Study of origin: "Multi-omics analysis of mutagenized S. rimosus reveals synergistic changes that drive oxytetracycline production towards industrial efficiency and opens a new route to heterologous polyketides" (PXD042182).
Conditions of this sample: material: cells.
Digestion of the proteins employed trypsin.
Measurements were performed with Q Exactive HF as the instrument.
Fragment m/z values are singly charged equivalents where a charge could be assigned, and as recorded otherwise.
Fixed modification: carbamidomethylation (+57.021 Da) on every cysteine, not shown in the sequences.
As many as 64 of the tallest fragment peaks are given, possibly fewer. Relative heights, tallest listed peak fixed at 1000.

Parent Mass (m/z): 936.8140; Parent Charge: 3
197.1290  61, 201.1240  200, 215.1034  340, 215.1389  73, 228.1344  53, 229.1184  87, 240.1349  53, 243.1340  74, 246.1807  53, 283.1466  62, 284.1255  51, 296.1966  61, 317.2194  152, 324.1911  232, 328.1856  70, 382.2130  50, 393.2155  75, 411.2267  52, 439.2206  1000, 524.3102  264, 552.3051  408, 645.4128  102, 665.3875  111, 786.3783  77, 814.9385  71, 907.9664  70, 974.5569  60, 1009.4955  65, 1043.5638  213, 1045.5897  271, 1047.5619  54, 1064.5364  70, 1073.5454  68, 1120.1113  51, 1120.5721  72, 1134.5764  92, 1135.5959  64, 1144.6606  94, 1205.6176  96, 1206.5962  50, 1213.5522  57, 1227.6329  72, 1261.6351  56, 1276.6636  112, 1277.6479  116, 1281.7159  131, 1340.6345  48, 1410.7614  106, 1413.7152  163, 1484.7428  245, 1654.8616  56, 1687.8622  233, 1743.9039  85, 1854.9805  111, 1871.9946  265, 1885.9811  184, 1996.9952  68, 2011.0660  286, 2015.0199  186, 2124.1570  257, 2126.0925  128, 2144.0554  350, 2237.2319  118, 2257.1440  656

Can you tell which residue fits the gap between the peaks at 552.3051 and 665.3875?
The match is leucine or isoleucine (L/I): gap 113.0824, residue mass 113.0841.

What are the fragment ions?
b4 = 439.2206, y21 = 2257.1440, b5 = 552.3051, y20 = 2144.0554, internal VD = 215.1034, y10 = 1045.5897, a5 = 524.3102, b3 = 324.1911, internal TV = 201.1240, y19 = 2015.0199, y18 = 1885.9811, y3 = 317.2194, y12 = 1281.7159, b6 = 665.3875, y13 = 1410.7614, y11 = 1144.6606, internal DI = 229.1184, y16 = 1743.9039, internal LE = 243.1340, internal TI = 215.1389, y21-NH3++ = 1120.5721, y15++ = 814.9385, y17++ = 907.9664, internal IVD = 328.1856, y19-H2O = 1996.9952, a3 = 296.1966, a2 = 197.1290, y9 = 974.5569, y2 = 246.1807, a4 = 411.2267

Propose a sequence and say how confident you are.
[Gln->pyro-Glu]-QIVDILEEAADAFEHVANTVETIAVK
Certainty: high, 99%

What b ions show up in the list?
b3, b4, b5 and b6.

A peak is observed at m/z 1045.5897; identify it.
The peak at m/z 1045.5897 belongs to y10, i.e. the last 10 residues (ANTVETIAVK), charge 1+.

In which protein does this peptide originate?
Pit accessory protein (SRIMR7_16815, A0ABY3Z185), residues 179 to 204.